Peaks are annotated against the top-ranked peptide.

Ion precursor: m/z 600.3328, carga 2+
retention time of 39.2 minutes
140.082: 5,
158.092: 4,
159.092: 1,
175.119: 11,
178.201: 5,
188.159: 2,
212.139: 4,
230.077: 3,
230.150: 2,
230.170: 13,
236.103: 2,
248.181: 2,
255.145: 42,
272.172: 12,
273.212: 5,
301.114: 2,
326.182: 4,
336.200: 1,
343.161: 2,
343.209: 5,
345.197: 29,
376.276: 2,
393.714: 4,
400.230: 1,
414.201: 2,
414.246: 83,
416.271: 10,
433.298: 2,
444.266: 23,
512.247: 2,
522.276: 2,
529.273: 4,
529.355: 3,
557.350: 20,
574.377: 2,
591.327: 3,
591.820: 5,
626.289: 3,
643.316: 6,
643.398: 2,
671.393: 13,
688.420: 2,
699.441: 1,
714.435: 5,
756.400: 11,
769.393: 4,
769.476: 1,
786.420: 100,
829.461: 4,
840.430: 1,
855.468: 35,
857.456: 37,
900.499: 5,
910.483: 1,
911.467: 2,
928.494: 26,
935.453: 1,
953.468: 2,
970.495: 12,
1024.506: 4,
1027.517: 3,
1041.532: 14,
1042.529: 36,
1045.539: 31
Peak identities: y1-NH3+ 158.09; y1+ 175.12; internal ND 230.08; intact tag 230.17; y2-NH3+ 255.15; y2+ 272.17; internal NDA 301.11; y3-NH3+ 326.18; internal LND 343.16; y3+ 343.21; b1+ 345.20; internal LNDA 414.20; y4+ 414.25; a2+ 416.27; b2+ 444.27; y5-NH3+ 512.25; y5+ 529.27; a3+ 529.36; b3+ 557.35; precursor-H2O++ 591.33; precursor-NH3++ 591.82; y6-NH3+ 626.29; y6+ 643.32; a4+ 643.40; b4+ 671.39; y7+ 756.40; b5-NH3+ 769.39; b5+ 786.42; a6+ 829.46; b6-NH3+ 840.43; y8+ 855.47; b6+ 857.46; a7+ 900.50; b7-H2O+ 910.48; b7-NH3+ 911.47; b7+ 928.49
Proposed peptide: (tmt)-DVLNDAAPR
Chance of being right: 0.99
Could also be: nothing close
Formula: C48[13C]4H87N14[15N]O17; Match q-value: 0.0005; Organism: Mus musculus; Residues the ladder does not order: none

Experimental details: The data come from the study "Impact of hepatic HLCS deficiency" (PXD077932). Organism(s): Mus musculus. The proteins were cleaved with trypsin. Measured on Orbitrap Fusion Lumos (HCD).